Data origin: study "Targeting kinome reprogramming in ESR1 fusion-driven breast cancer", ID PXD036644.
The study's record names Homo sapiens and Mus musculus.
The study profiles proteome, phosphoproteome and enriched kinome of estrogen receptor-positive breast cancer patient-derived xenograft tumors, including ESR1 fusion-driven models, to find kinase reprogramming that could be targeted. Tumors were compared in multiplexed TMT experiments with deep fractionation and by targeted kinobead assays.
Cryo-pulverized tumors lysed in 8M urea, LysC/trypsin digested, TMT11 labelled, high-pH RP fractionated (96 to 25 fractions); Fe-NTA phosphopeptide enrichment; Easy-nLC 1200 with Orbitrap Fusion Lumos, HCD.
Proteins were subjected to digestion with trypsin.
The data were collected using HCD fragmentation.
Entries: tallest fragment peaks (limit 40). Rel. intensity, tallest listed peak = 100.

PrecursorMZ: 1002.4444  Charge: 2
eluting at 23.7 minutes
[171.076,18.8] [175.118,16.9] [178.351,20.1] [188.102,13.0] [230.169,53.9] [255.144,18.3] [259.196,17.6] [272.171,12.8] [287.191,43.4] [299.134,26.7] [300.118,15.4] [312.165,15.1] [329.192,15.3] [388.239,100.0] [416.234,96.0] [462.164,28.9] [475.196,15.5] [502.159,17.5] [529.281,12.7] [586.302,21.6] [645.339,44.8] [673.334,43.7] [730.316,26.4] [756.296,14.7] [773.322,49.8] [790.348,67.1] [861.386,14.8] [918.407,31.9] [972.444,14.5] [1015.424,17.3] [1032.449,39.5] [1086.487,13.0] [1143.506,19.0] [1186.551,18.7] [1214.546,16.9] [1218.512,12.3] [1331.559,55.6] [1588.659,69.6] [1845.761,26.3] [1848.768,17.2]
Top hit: no confident match